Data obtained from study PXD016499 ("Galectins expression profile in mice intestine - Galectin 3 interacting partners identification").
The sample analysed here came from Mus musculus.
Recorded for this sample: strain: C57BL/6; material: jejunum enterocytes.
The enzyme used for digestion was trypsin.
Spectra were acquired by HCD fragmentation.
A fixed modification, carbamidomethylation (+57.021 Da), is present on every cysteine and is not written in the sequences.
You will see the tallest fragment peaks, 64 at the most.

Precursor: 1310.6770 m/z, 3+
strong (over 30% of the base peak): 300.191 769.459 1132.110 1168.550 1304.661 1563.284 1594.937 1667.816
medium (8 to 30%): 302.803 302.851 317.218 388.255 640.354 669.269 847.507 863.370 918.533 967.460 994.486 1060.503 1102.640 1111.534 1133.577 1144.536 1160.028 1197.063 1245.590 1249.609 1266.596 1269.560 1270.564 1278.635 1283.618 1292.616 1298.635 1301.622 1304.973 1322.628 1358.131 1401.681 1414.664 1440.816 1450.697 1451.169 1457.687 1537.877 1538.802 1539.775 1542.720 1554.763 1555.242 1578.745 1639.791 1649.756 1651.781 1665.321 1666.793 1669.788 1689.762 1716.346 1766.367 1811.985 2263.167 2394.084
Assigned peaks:
b3: 300.191
y3: 317.218
y4: 388.255
b7-18: 640.354
int. PPEETD: 669.269
y16^2+: 769.459
y8: 847.507
y9: 918.533
b19^2+: 1060.503
y11: 1102.640
y23^2+: 1132.110
b21-17^2+: 1160.028
b21^2+: 1168.550
b22^2+: 1197.063
b23^2+: 1245.590
parent-18^3+: 1304.661
parent-17^3+: 1304.973
b25^2+: 1322.628
b26^2+: 1358.131
b27^2+: 1414.664
b14: 1538.802
y30-17^2+: 1554.763
y30^2+: 1563.284
y17: 1594.937
y32^2+: 1665.321
b15: 1667.816
y34^2+: 1766.367
y23: 2263.167
Match: SVLVTTGFPTHFNHEPPEETDGPPGAIALAAFLQALGK
Estimated probability: 90%
Not ruled out: none
Mods: none | Elemental formula: C180H273N45O54 | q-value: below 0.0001 | Protein: D-glutamate cyclase, mitochondrial (Dglucy, Q8BH86) | Position in protein: 333-370 | Protein's organism: Mus musculus | Precursor neutral mass: 3929.009 Da | Stretches of unproven order: S1-L3, G7-F8, P9-H14, P16-E19, T20-D21, P24-G25, A28-L29, A31-Q34, L36-K38